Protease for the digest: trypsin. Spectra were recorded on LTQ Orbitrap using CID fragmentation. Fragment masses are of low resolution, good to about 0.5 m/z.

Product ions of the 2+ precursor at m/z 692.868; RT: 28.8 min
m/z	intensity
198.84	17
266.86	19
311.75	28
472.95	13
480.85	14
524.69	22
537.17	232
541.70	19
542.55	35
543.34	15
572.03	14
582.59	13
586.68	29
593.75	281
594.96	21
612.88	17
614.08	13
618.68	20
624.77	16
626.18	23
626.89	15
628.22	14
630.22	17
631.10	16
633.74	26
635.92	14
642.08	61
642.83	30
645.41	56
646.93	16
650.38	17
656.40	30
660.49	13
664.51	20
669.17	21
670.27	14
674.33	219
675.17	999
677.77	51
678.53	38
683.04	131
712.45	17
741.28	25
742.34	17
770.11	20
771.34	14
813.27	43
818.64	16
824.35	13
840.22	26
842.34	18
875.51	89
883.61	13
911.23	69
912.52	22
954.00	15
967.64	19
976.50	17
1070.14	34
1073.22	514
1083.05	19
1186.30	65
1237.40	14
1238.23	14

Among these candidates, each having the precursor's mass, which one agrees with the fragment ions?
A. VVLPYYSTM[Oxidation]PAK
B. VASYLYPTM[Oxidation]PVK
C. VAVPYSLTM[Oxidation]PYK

A

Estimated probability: 99%
Ions assigned:
mz,ion
311.75,b3
537.17,y9^2+
593.75,y10^2+
813.27,y7
1070.14,b9
1073.22,y9
1186.30,y10